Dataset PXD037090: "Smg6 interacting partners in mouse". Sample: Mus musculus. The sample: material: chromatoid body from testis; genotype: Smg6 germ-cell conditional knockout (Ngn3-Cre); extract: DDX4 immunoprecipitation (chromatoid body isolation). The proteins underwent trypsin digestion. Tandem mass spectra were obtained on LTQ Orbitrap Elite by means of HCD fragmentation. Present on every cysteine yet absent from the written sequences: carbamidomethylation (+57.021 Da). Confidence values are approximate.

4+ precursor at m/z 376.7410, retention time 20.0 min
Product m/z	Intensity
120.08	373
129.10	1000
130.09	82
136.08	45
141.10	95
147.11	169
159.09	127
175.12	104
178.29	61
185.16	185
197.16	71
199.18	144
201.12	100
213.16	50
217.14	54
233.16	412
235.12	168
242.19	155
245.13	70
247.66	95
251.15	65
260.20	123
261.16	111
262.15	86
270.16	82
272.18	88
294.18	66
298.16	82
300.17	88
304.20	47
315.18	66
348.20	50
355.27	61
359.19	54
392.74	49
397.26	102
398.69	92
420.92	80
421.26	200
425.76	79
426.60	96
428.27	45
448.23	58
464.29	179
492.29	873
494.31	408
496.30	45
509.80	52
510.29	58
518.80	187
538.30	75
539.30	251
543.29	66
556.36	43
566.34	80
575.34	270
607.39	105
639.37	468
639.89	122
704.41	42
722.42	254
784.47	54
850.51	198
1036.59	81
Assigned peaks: 147.11: y1, 260.20: y2, 397.26: y3, 494.31: y4, 247.66: y4++, 607.39: y5, 304.20: y5++, 722.42: y6, 850.51: y7, 425.76: y7++, 1036.59: y8, 518.80: y8++, 575.34: y9++, 426.60: y10+++, 464.29: y11+++, 355.27: b3, 129.10: y1-H2O, 130.09: y1-NH3, 242.19: y2-H2O, 704.41: y6-H2O, 509.80: y8-H2O++, 510.29: y8-NH3++, 566.34: y9-H2O++, 199.18: a2, 348.20: LPH internal, 428.27: KIW internal, 543.29: IWKD internal, 556.36: KIWK internal, 159.09: Imm-W
Proposed sequence: ILKIWKDLPHLK (prob. 99%)
PTMs: none | Chemical formula: C74H122N18O15 | Theoretical neutral mass: 1502.9337 Da | Mass error: +0.8 ppm | Cleavages seen: 11 of 11 | Source protein: Long-chain-fatty-acid--CoA ligase ACSBG1 (Acsbg1, Q99PU5) | Organism: Mus musculus | Observed mass: 1502.935 Da | Order not fixed by the main ion series: none